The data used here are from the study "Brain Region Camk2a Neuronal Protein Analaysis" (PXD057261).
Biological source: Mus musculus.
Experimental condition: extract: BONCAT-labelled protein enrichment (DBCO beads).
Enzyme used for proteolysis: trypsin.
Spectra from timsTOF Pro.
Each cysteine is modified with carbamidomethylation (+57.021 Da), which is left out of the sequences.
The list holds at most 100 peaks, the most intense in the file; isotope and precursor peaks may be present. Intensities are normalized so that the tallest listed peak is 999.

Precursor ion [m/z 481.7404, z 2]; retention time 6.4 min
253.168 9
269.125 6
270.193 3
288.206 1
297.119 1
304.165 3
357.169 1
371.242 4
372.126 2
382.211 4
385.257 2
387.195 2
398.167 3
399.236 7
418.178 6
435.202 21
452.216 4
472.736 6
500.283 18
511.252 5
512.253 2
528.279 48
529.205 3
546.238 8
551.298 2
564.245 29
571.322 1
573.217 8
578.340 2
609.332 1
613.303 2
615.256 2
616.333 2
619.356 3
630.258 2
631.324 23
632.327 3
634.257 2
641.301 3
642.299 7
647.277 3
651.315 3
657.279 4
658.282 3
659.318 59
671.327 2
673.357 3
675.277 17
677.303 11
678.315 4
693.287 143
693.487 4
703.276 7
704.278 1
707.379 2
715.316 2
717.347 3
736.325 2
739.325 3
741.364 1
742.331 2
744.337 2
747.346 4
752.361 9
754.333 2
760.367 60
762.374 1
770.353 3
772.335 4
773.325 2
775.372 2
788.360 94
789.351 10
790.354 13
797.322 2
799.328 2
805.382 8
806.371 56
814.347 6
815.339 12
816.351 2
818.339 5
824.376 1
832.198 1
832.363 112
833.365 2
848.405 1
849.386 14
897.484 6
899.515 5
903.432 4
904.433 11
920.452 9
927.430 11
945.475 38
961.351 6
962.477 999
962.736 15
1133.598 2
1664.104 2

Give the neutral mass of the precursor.
Neutral mass: 961.466 Da; formula: (m/z − 1.00728) × 2.

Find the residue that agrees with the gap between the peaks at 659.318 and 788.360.
Between the peaks lies a gap of 129.042, matching glutamate (E), for which the residue mass is 129.043.

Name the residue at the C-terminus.
R (arginine).

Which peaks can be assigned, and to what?
253.168 [b2-NH3]; 270.193 [b2]; 304.165 [y2]; 371.242 [a3]; 382.211 [b3-NH3]; 399.236 [b3]; 418.178 [y3-NH3]; 435.202 [y3]; 472.736 [p-H2O^2+]; 500.283 [a4]; 511.252 [b4-NH3]; 512.253 [b4-NH3 isotope]; 528.279 [b4]; 546.238 [y4-H2O]; 564.245 [y4]; 631.324 [a5]; 632.327 [a5 isotope]; 641.301 [b5-H2O]; 659.318 [b5]; 675.277 [y5-H2O]; 693.287 [y5]; 760.367 [a6]; 770.353 [b6-H2O]; 788.360 [b6]; 832.363 [y6-NH3]; 833.365 [y6-NH3 isotope]; 849.386 [y6]; 962.477 [p]

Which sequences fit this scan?
LREEMER, probability 0.99

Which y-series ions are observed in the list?
y2, y3, y4, y5 and y6.

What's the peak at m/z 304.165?
The ion y2 accounts for m/z 304.165: the last 2 residues (ER), charge 1+.

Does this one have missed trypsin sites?
Yes, 1: after R2.